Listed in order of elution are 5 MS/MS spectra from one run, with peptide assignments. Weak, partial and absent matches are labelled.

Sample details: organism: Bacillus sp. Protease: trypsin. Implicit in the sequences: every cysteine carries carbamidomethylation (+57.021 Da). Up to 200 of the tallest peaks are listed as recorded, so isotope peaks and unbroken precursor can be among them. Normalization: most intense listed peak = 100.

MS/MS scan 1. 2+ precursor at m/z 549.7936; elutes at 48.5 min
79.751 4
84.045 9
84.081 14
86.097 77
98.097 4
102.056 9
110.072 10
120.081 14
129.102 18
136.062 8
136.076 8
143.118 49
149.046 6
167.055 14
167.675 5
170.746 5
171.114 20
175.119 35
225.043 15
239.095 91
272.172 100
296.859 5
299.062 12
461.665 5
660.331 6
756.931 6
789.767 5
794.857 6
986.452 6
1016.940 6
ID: none found

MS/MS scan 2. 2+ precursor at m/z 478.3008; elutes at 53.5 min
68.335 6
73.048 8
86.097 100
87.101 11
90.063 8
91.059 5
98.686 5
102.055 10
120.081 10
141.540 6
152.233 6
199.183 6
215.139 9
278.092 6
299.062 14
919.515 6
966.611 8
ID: no confident match

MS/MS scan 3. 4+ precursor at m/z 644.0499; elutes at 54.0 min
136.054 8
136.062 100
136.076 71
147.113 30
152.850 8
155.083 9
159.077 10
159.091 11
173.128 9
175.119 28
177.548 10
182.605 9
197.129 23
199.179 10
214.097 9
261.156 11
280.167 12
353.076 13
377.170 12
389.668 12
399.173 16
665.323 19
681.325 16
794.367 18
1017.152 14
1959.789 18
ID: unknown

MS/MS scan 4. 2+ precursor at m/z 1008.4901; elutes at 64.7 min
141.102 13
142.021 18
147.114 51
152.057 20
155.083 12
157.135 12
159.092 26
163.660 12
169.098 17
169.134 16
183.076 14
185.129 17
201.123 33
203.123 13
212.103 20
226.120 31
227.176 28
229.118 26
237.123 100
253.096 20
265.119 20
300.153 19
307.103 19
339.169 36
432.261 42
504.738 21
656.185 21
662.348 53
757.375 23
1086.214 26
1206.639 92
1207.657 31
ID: TYGCGSAIASSSLVTEWVK (confidence 0.80)
Annotated peaks: 147.114 -> y1; 157.135 -> AI-28 internal; 159.092 -> immonium W; 185.129 -> AI internal; 201.123 -> SL internal; 237.123 -> a2; 265.119 -> b2; 432.261 -> y3; 662.348 -> y5; 1206.639 -> y11

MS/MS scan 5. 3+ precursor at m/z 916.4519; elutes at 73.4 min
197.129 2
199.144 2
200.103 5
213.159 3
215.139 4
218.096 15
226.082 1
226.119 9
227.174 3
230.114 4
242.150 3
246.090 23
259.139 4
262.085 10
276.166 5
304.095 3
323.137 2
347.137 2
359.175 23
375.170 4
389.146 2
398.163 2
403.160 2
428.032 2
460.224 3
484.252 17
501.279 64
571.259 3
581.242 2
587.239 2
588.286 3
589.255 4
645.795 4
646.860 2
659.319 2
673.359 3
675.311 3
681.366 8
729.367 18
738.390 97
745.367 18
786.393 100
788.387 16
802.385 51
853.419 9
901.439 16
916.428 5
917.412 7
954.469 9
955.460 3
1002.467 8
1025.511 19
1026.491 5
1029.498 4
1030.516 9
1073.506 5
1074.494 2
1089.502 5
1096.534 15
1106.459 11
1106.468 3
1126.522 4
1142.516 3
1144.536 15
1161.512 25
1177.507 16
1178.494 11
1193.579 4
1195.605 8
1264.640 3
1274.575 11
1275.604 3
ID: unidentified